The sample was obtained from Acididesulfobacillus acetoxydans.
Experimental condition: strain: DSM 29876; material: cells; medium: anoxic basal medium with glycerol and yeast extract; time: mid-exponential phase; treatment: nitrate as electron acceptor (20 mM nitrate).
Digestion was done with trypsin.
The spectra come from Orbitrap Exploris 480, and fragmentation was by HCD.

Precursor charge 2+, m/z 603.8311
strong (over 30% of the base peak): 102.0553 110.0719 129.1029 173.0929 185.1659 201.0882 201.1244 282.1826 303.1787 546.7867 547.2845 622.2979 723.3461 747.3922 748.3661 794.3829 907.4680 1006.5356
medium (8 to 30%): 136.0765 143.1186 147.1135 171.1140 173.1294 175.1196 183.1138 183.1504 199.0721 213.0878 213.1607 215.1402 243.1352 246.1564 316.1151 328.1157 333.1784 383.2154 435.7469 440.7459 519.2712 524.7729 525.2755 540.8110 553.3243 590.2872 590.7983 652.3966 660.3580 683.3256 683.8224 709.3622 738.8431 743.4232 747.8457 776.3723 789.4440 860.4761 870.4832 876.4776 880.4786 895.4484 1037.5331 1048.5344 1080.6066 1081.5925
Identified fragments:
  173.1294 a(2)
  175.1196 y(1)
  183.1138 b(2)-H2O
  201.1244 b(2)
  282.1826 b(3)-H2O
  303.1787 y(2)
  622.2979 y(5)
  723.3461 y(6)
  776.3723 y(7)-H2O
  794.3829 y(7)
  907.4680 y(8)
  1006.5356 y(9)
Peptide: VTVIATGFDQR, probability 99%
Monoisotopic mass: 1205.6404 Da
Precursor mass error: +6.0 ppm
Intensity explained: 34%
Bond coverage: 7 of 10
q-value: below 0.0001
Protein match: Cell division protein FtsZ (ftsZ, A0A8S0WHS3)
Protein's organism: Acididesulfobacillus acetoxydans
Measured neutral mass: 1205.648 Da
Order not shown by the fragments: V1-T2, G7-D9
Further peaks fit a co-eluting peptide: AEIEGEMGDSHVGLHAR/3 at m/z 603.29, with b(2) 201.0882, y(2) 246.1564, y(3) 383.2154, y(5) 553.3243, y(6) 652.3966, y(10) 1048.5344